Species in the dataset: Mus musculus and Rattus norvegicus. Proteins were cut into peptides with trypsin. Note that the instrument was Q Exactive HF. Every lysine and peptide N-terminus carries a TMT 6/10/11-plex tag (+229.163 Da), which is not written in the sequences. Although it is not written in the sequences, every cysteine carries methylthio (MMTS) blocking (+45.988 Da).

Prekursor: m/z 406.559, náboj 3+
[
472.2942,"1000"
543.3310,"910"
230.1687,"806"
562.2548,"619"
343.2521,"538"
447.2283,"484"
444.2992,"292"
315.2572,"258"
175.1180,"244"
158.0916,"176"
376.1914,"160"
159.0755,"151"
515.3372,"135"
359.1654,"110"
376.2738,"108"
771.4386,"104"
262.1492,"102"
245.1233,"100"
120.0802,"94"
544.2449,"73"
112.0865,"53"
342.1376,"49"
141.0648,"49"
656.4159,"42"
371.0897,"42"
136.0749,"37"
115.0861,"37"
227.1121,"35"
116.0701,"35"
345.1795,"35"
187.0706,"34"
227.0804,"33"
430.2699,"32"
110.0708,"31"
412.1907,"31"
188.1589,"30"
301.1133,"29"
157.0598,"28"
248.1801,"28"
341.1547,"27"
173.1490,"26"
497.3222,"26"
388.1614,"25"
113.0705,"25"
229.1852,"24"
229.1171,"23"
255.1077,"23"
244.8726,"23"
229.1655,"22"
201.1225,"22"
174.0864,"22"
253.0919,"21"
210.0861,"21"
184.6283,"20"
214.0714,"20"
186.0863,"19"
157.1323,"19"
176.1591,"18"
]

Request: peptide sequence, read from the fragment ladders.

The neutral mass of the precursor (m/z 406.559, 3+) is 1216.655 Da.

Reading from the C-terminal end, the y series starts at water plus a proton (19.018):
y1 175.1180: +156.1002 = R
y2 262.1492: +87.0312 = S
y3 376.1914: +114.0422 = N
y4 447.2283: +71.0369 = A
y5 562.2548: +115.0265 = D
The gap from the last y ion to the whole peptide (MH+) is 655.41, which corresponds to an open gap

b series | from N-terminus | start H+ (1.007):
b1 343.2521: +342.2448 = L/I with the terminal +229.16
b2 472.2942: +129.0421 = E
b3 543.3310: +71.0368 = A
b4 656.4159: +113.0849 = L/I
b5 771.4386: +115.0227 = D

So the match is LEALDANSR, and its mass works out to 1216.661 Da. Telling L from I takes more than these masses.

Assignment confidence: 0.99
What each peak is: 112.0865 (immonium R-NH3), 158.0916 (y1-NH3), 159.0755 (internal DA-CO), 175.1180 (y1), 186.0863 (internal AN), 187.0706 (internal DA), 201.1225 (internal LD-CO), 229.1171 (internal LD), 230.1687 (whole tag), 245.1233 (y2-NH3), 262.1492 (y2), 301.1133 (internal DAN), 315.2572 (a1), 343.2521 (b1), 359.1654 (y3-NH3), 376.1914 (y3), 444.2992 (a2), 447.2283 (y4), 472.2942 (b2), 515.3372 (a3), 543.3310 (b3), 544.2449 (y5-H2O), 562.2548 (y5), 656.4159 (b4), 771.4386 (b5)